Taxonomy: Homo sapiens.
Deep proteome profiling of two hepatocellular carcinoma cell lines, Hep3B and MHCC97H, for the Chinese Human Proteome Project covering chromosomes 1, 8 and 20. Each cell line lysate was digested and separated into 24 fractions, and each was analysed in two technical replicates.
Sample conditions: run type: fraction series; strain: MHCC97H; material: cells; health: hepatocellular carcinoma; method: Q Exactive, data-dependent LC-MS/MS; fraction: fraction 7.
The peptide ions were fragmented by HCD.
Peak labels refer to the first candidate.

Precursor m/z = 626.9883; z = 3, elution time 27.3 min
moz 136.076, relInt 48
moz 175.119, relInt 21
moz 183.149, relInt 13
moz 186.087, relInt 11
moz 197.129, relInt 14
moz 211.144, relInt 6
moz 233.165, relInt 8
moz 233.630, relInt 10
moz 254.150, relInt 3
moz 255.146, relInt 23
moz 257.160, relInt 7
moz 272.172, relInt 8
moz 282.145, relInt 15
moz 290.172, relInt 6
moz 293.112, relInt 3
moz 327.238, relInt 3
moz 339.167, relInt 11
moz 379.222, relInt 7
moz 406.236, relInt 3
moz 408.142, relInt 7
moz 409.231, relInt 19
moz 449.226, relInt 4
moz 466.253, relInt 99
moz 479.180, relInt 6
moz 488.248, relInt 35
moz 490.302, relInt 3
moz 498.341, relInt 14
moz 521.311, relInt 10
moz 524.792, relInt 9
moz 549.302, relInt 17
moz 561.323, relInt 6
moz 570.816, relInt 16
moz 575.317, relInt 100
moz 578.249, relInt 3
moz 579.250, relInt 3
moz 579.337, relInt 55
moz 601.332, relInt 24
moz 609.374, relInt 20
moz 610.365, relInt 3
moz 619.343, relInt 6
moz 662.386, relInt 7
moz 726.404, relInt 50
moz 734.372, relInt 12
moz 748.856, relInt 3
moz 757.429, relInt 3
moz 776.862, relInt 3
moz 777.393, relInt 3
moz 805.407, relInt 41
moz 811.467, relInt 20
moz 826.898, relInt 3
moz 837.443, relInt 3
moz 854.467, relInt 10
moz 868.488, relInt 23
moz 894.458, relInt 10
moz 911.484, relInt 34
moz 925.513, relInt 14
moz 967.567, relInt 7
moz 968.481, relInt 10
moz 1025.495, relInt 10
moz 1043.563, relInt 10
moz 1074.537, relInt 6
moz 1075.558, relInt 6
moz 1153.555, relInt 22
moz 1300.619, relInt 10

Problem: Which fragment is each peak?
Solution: y1 175.119 | y3 409.231 | y4 466.253 | y4++ 233.630 | y5 579.337 | y5++ 290.172 | y6 726.404 | y7 854.467 | y8 911.484 | y9 1074.537 | y13++ 776.862 | b3 327.238 | b4 490.302 | b5 619.343 | b6 734.372 | b7 805.407 | b8 968.481 | b9 1025.495 | b10 1153.555 | b11 1300.619 | y4-NH3 449.226 | y7-NH3 837.443 | y8-NH3 894.458 | b2-NH3 211.144 | b5-H2O 601.332 | internal GQ 186.087 | internal YE 293.112 | internal YEN(deam) 408.142 | internal YEN(deam)A 479.180 | imm Y 136.076

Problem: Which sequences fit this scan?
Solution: KVVYEN(deam)AYGQFIGPHR
Estimated probability: 98%

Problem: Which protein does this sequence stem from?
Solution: Thioredoxin reductase 1, cytoplasmic (TXNRD1, Q16881), residues 274 to 289.

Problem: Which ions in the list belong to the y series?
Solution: y1, y3, y4, y5, y6, y7, y8, y9 and y13.